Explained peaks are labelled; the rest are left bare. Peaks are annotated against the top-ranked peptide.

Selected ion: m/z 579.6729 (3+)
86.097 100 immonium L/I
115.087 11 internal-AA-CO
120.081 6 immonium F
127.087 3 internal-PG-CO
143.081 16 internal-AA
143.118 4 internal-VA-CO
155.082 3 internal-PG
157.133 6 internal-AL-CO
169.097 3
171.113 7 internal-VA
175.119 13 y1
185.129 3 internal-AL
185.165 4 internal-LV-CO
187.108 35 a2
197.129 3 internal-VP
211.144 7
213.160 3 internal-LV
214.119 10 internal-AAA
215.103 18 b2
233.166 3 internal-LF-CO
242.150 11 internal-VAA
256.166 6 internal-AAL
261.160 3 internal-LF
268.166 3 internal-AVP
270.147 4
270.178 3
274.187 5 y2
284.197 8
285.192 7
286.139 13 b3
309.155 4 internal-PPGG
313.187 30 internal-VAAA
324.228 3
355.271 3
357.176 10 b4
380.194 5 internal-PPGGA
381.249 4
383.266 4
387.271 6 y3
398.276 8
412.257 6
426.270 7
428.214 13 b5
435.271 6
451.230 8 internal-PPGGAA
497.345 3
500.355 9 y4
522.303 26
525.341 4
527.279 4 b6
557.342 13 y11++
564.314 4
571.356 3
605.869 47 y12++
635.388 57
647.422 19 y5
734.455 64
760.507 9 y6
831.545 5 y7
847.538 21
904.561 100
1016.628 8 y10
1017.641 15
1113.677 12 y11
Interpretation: DVAAAVPPGGAALFLLVR (0.99)
Mods: none | Elemental formula: C81H133N21O21 | Explained intensity: 57% | Backbone bonds with an ion: 14 of 17 | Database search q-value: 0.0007 | Observed mass: 1735.997 Da | Order taken from the database: D1-V2, G9-A11

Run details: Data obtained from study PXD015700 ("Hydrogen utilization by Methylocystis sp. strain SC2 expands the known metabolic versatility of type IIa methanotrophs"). Source organism: Methylocystis hydrogenophila. Sample conditions: strain: SC2; material: cells. Cleaved with trypsin. Tandem mass spectra were obtained on Q Exactive.